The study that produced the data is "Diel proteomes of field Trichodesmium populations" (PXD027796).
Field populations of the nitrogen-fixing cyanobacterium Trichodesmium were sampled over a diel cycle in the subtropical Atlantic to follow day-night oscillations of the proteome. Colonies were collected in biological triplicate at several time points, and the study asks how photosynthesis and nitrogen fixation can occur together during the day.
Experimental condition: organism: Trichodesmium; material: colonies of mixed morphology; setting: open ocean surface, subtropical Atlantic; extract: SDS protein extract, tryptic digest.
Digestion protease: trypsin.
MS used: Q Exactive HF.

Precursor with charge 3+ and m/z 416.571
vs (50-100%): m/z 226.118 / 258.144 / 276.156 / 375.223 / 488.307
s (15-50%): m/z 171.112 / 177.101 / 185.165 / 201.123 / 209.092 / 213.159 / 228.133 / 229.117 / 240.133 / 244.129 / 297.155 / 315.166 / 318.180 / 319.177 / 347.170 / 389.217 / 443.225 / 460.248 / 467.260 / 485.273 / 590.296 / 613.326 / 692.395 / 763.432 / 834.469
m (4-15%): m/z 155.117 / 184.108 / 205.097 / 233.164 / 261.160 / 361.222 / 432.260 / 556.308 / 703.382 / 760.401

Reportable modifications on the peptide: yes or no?
The answer is no.

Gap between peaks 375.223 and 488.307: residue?
The match is leucine or isoleucine (L/I): gap 113.084, residue mass 113.084.

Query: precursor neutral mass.
1246.691 Da, from (m/z − 1.00728) × 3.

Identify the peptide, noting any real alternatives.
GIDKAAGFLVEK
Match probability: 99%

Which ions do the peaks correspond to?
{"171.112": "b2", "177.101": "int GF-CO", "185.165": "int LV-CO", "201.123": "int ID-CO", "205.097": "int GF", "213.159": "int LV", "229.117": "int ID", "233.164": "int FL-CO", "244.129": "int DK", "258.144": "a3", "261.160": "int FL", "276.156": "y2", "315.166": "int DKA", "318.180": "int GFL", "347.170": "int AAGF", "375.223": "y3", "389.217": "int AGFL", "467.260": "b5-H2O", "485.273": "b5", "488.307": "y4", "556.308": "b6", "613.326": "b7", "692.395": "y6", "760.401": "b8", "763.432": "y7", "834.469": "y8"}

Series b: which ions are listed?
b2, b5, b6, b7 and b8.

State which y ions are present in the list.
y2, y3, y4, y6, y7 and y8.

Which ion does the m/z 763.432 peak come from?
m/z 763.432 = y7; the last 7 residues (AGFLVEK), charge 1+.